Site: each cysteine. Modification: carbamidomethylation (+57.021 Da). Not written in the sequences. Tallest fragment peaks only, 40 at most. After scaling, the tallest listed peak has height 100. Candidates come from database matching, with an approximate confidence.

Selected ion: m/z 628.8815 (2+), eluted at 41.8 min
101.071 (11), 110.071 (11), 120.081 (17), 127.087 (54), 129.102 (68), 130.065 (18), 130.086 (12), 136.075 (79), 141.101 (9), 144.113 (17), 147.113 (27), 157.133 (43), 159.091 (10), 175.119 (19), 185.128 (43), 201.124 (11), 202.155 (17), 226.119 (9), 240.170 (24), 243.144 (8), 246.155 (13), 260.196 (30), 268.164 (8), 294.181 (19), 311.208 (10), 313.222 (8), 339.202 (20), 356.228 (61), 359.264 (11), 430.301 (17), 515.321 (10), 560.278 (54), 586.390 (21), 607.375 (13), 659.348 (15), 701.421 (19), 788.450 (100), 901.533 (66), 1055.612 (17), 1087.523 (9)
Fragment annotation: y1 +K (147.113), y2 +L (260.196), y3 +V (359.264), y4 +A (430.301), y6 +GV (586.390), y7 +D (701.421), y8 +S (788.450), y9 +L (901.533), b2 +LA (185.128), b3 +K[Carbamyl] (356.228), y1-H2O (129.102), y1-NH3 (130.086), y10-NH3 (1055.612), b3-NH3 (339.202), a2 (157.133), int. LS (201.124), int. AK[Carbamyl] (243.144)
Putative peptide: LAK[Carbamyl]LSDGVAVLK (90%)
Intensity explained: 56%; Taxon: Homo sapiens; Neutral mass: 1255.748 Da; Stretches of unproven order: L1-A2, G7-V8

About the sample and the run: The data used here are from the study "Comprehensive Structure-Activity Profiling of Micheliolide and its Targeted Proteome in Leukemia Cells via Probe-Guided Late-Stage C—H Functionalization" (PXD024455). Sampled organism(s): Homo sapiens. The study derivatised the antileukemic sesquiterpene lactone micheliolide by engineered P450 C–H hydroxylation and used the resulting biotinylated affinity probes to profile its protein targets in leukemia cells. Cell lysates were pre-treated with micheliolide (competition control) or DMSO, then pulled down with each probe in triplicate and analysed by proteomics. Sample details: strain: M9-ENL1; material: cell lysate; extract: neutravidin pull-down with biotinylated micheliolide probe. The proteins underwent trypsin digestion. The mass spectrometer used was Q Exactive Plus, with HCD as the fragmentation method.